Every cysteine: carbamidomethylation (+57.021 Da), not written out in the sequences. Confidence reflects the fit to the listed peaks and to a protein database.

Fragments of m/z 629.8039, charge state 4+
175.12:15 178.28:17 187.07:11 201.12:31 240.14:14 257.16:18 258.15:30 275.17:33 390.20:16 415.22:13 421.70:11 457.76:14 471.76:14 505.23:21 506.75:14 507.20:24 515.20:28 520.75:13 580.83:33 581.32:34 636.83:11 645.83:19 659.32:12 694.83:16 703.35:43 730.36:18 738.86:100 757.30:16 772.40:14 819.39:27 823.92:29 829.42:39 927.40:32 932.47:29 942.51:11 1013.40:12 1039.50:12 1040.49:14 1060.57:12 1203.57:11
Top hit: KSKS[Phospho]MDLGIADETKLNTVDDQK (0.50); else KS[Phospho]KSMDLGIADETKLNTVDDQK (0.45)
The peaks do not settle the modification site.
Observed mass: 2515.186 Da
Identified fragments (best match): 187.07 -> internal AD, 201.12 -> internal TV, 257.16 -> y2-H2O, 258.15 -> y2-NH3, 275.17 -> y2, 390.20 -> y3, 415.22 -> b8-H3PO4²⁺, 471.76 -> b9-H3PO4²⁺, 505.23 -> y4, 520.75 -> b9²⁺, 636.83 -> y11-H2O²⁺, 645.83 -> y11²⁺, 659.32 -> b6-H3PO4, 694.83 -> y12-NH3²⁺, 703.35 -> y12²⁺, 730.36 -> y13-NH3²⁺, 738.86 -> y13²⁺, 757.30 -> b6, 772.40 -> b7-H3PO4, 819.39 -> y7, 823.92 -> y15²⁺, 829.42 -> b8-H3PO4, 927.40 -> b8, 932.47 -> y8, 942.51 -> b9-H3PO4, 1040.49 -> b9, 1060.57 -> y9

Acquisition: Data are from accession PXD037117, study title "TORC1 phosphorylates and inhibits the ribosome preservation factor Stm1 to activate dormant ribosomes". Species listed for the study: Saccharomyces cerevisiae and Homo sapiens. Experimental condition: extract: phosphopeptides (Fe(III)-IMAC enrichment). Instrument for these spectra: Orbitrap Fusion Lumos.